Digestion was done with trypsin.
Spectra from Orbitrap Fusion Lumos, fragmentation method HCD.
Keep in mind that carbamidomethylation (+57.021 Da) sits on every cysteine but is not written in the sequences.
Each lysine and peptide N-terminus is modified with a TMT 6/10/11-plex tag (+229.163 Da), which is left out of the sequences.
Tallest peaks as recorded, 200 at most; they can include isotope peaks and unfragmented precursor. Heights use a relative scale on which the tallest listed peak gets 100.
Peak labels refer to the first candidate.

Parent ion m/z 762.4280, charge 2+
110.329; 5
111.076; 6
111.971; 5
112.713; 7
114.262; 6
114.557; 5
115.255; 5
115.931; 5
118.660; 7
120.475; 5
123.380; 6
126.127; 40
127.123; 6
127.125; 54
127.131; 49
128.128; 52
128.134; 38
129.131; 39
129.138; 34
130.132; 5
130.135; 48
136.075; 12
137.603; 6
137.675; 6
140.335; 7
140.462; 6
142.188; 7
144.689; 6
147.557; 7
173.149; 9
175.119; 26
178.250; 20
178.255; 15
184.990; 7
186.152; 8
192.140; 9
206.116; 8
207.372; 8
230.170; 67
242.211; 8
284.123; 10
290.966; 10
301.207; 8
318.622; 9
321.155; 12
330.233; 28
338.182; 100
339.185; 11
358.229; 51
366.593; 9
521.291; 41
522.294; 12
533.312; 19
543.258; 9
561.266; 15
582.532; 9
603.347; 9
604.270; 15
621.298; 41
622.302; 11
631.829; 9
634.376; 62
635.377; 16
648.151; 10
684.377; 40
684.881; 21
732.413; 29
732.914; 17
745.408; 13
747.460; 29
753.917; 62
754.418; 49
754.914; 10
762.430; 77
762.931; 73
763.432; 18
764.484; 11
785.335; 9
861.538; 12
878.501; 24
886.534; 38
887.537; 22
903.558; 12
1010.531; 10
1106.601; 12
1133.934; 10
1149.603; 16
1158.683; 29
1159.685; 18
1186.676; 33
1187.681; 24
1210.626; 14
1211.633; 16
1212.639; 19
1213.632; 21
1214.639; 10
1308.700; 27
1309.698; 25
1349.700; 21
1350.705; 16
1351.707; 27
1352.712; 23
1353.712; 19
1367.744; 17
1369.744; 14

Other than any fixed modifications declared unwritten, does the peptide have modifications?
No reportable modification.

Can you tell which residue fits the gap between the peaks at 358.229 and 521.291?
The difference is 163.062, which corresponds to tyrosine (Y), residue mass 163.063.

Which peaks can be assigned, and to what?
tag reporter 126.127 | tag reporter 127.123 | tag reporter 127.125 | tag reporter 127.131 | tag reporter 128.128 | tag reporter 128.134 | tag reporter 129.131 | tag reporter 129.138 | tag reporter 130.132 | tag reporter 130.135 | imm(Y) 136.075 | y1 175.119 | intact tag 230.170 | int. PGE 284.123 | y2-17 321.155 | a1 330.233 | y2 338.182 | y2 isotope 339.185 | b1 358.229 | b2 521.291 | b2 isotope 522.294 | y5-17 604.270 | y5 621.298 | y5 isotope 622.302 | b3 634.376 | b3 isotope 635.377 | b4 747.460 | parent-17^2 753.917 | parent-17^2 isotope 754.418 | parent-17^2 2nd isotope 754.914 | parent^2 762.430 | parent^2 isotope 762.931 | parent^2 2nd isotope 763.432 | b5-17 886.534 | b5-17 isotope 887.537 | b5 903.558 | y9-17 1149.603 | a8 1158.683 | a8 isotope 1159.685 | b8 1186.676 | b8 isotope 1187.681

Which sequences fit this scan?
QYLLRPGEYR
Match confidence: firm, 99%

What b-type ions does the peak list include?
b1, b2, b3, b4, b5 and b8.

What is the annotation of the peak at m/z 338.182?
The peak at m/z 338.182 is assigned to y2, which represents the last 2 residues (YR), charge 1+.

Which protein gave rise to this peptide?
Gamma-crystallin B (CRYGB, P07316, Homo sapiens), residues 144 to 153 (shared; other genes: 3).

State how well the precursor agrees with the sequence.
Calculated m/z 762.4302 implies an error of -2.9 ppm.